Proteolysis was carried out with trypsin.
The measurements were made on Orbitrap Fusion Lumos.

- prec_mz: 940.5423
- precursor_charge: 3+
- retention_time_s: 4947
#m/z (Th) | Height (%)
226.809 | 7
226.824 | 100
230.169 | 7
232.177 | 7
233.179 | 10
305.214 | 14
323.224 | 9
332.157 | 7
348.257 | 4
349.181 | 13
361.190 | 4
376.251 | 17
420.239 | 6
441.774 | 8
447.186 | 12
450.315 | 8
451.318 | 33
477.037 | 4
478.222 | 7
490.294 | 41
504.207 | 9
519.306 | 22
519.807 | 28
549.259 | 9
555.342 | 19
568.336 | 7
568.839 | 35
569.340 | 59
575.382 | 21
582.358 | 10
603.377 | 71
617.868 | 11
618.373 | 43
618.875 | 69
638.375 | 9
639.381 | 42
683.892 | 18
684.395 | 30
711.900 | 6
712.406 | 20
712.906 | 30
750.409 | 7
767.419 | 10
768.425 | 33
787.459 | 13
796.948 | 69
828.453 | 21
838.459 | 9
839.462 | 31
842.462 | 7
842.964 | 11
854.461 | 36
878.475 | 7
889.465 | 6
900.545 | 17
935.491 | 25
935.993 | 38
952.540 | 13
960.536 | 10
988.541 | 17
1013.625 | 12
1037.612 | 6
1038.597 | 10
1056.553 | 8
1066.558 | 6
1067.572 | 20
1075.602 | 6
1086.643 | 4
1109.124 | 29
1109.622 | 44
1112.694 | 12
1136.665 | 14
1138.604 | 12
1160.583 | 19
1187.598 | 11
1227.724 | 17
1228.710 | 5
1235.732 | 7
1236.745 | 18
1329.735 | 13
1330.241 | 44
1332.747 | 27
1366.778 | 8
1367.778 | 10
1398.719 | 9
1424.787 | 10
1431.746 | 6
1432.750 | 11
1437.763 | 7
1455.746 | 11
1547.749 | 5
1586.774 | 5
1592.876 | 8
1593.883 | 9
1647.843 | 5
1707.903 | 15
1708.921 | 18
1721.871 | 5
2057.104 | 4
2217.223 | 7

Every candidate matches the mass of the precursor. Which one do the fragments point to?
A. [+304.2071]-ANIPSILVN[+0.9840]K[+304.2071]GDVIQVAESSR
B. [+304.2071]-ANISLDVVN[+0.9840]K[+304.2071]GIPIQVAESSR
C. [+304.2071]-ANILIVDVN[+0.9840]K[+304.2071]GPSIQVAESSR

(A)
The number of matched b and y ions is 22 for A, 10 for B and 11 for C.

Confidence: 99%
Ion assignments: cleaved tag = 305.21, y3-NH3 = 332.16, a1 = 348.26, y3 = 349.18, b1 = 376.25, y4 = 478.22, b2 = 490.29, y5 = 549.26, a3 = 575.38, b3 = 603.38, b5 = 787.46, y12++ = 796.95, y13++ = 854.46, y8 = 889.47, b6 = 900.55, y15++ = 960.54, y9 = 988.54, b7 = 1013.63, b15++ = 1086.64, y18++ = 1109.12, y18++ 13C = 1109.62, b8 = 1112.69, y11 = 1160.58, b9 = 1227.72, y12 = 1592.88, y12 13C = 1593.88, y13 = 1707.90, y13 13C = 1708.92, y18 = 2217.22